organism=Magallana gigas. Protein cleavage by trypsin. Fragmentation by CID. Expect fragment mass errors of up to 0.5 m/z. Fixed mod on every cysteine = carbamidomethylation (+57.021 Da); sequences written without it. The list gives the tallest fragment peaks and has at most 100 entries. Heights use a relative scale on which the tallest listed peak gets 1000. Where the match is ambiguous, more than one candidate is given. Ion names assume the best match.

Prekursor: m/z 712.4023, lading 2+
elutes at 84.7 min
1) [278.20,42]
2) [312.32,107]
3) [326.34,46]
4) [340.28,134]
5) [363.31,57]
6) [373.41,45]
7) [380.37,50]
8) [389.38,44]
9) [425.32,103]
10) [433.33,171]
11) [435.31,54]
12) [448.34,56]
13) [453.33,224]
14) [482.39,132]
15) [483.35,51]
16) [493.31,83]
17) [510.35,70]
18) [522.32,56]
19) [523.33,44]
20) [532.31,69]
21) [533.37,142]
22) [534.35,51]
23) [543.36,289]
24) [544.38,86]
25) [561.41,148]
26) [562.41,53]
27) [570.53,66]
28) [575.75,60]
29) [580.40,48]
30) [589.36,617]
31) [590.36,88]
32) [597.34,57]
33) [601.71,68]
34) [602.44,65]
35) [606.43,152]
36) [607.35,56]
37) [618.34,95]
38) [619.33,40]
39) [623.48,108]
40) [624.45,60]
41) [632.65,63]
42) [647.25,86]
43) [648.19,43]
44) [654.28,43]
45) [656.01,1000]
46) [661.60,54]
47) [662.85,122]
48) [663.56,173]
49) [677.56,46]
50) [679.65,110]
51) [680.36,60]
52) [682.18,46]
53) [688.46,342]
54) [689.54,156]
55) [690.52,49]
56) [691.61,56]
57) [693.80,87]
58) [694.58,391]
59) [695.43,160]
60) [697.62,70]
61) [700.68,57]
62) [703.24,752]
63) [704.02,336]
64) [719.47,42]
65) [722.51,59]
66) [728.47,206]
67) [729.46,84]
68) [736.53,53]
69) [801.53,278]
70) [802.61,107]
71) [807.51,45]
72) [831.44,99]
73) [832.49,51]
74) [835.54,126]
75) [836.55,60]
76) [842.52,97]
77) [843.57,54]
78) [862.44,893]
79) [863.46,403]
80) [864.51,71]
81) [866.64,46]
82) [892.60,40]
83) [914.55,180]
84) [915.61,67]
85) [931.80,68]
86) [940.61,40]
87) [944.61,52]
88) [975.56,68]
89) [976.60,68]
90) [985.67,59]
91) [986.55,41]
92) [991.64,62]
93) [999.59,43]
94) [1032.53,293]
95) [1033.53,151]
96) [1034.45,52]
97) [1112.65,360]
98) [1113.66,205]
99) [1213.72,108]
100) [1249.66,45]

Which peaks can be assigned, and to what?
* 433.33 = y5
* 482.39 = a6
* 493.31 = b6-NH3
* 510.35 = b6
* 532.31 = y6
* 589.36 = y7
* 590.36 = y7 iso1
* 606.43 = b7-NH3
* 623.48 = b7
* 656.01 = y15 2+
* 688.46 = y8
* 689.54 = y8 iso1
* 703.24 = parent-H2O 2+
* 719.47 = b8-NH3
* 736.53 = b8
* 801.53 = y9
* 802.61 = y9 iso1
* 835.54 = b9
* 836.55 = b9 iso1
* 892.60 = b10
* 914.55 = y10
* 915.61 = y10 iso1
* 985.67 = y11
* 986.55 = y11 iso1
* 991.64 = b11
* 1213.72 = y14
* 1249.66 = b15

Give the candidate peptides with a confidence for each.
IPGGNALLVGVGGSGR
Certainty: near certain
Close rivals: none